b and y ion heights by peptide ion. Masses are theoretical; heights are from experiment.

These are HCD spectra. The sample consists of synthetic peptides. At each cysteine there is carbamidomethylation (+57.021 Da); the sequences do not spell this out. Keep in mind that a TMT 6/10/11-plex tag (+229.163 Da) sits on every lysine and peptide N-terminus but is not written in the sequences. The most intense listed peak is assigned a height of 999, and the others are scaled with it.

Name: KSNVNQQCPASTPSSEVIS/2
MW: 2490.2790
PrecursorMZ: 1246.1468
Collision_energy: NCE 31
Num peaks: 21
587.428 140 b1
674.460 50 b2
718.362 579 y7
788.503 70 b3
793.430 330 b10++
819.409 130 y8
836.946 300 b11++
979.512 180 b14++
1001.614 120 b5
1023.028 170 b15++
1074.531 300 y11
1087.549 789 b16++
1129.673 190 b6
1137.083 999 b17++
1193.625 729 b18++
1234.562 70 y12
1257.732 370 b7
1417.762 440 b8
1585.852 100 b10
1672.884 100 b11
1773.932 170 b12

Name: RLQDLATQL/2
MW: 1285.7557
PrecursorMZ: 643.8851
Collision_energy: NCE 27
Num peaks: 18
132.102 20 y1
260.160 140 y2
361.208 100 y3
371.724 330 b4++
386.271 40 b1
428.266 80 b5++
432.245 20 y4
463.785 130 b6++
499.355 20 b2
514.309 220 b7++
545.329 60 y5
578.338 999 b8++
627.414 20 b3
742.441 130 b4
855.525 30 b5
926.562 100 b6
1027.610 100 b7
1155.668 10 b8

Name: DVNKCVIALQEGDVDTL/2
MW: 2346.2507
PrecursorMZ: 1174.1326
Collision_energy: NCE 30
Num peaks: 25
233.150 20 y2
345.197 100 b1
348.177 10 y3
444.266 30 b2
558.308 30 b3
679.897 410 b8++
736.439 330 b9++
748.336 30 y7
800.468 340 b10++
864.990 370 b11++
876.395 40 y8
893.500 90 b12++
915.566 40 b4
951.014 999 b13++
989.479 20 y9
1000.548 290 b14++
1058.061 589 b15++
1060.516 20 y10
1075.597 40 b5
1108.585 120 b16++
1287.750 170 b7
1358.787 150 b8
1471.871 110 b9
1599.929 40 b10
1728.972 20 b11

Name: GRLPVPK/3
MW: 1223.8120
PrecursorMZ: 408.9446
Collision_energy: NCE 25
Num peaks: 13
222.150 160 b2++
237.168 200 y2++
278.692 80 b3++
327.218 30 b4++
376.276 100 y1
376.753 200 b5++
425.279 30 b6++
443.293 20 b2
473.328 999 y2
572.397 30 y3
669.450 100 y4
752.498 40 b5
782.534 20 y5

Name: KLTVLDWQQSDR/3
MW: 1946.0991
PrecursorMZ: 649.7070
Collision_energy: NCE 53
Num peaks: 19
175.119 999 y1
290.146 90 y2
294.218 490 b1++
350.760 290 b2++
377.178 100 y3
401.284 480 b3++
450.818 110 b4++
505.237 60 y4
507.360 40 b5++
564.873 180 b6++
587.428 150 b1
633.295 30 y5
700.512 40 b2
801.560 30 b3
819.374 160 y6
900.628 20 b4
934.401 20 y7
1047.485 10 y8
1128.739 10 b6

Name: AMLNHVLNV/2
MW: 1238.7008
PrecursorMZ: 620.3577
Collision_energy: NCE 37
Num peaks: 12
232.129 50 y2
301.207 30 b1
345.213 10 y3
398.720 999 b5++
432.248 80 b2
448.255 180 b6++
504.797 30 b7++
545.332 120 b3
561.818 20 b8++
659.375 879 b4
796.434 120 b5
895.502 10 b6

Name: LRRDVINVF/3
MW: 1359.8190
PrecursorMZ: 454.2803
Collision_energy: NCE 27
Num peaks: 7
166.086 140 y1
265.155 10 y2
385.745 80 b4++
435.280 20 b5++
491.822 50 b6++
548.843 999 b7++
598.377 220 b8++

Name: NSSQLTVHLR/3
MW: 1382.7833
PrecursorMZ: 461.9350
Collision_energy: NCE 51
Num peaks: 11
175.119 999 y1
213.135 110 y3++
288.203 400 y2
344.213 979 b1
425.262 240 y3
431.245 819 b2
518.277 519 b3
524.330 110 y4
625.378 140 y5
646.336 210 b4
738.462 20 y6

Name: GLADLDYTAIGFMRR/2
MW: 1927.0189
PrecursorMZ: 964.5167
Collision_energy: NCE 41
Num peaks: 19
175.119 999 y1
287.192 529 b1
331.220 40 y2
400.276 410 b2
471.313 200 b3
557.795 70 y9++
586.340 949 b4
666.350 30 y5
671.850 40 y11++
699.424 110 b5
779.435 20 y6
814.451 609 b6
877.461 40 b14++
977.514 100 b7
1078.562 80 b8
1114.583 70 y9
1149.599 90 b9
1262.683 20 b10
1319.704 20 b11

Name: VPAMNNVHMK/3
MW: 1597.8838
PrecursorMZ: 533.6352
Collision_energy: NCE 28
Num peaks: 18
322.691 999 y3++
329.239 340 b1
372.225 160 y4++
376.276 470 y1
486.268 60 y6++
497.328 260 b3
507.316 959 y2
546.795 519 b8++
551.789 20 y7++
587.307 10 y8++
612.315 80 b9++
628.369 230 b4
635.833 450 y9++
644.375 979 y3
742.412 210 b5
856.455 370 b6
955.523 300 b7
971.529 10 y6

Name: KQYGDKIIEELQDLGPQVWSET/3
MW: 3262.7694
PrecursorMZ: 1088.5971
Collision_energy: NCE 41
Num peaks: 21
120.066 125 y1
249.108 47 y2
336.140 47 y3
358.247 47 b2++
439.779 62 b3++
525.803 312 b5++
587.428 515 b1
704.432 515 b6++
715.487 203 b2
760.974 562 b7++
817.516 453 b8++
878.550 109 b3
882.037 562 b9++
935.571 78 b4
946.558 827 b10++
1003.100 281 b11++
1050.598 718 b5
1067.130 250 b12++
1124.643 999 b13++
1181.185 78 b14++
1209.696 140 b15++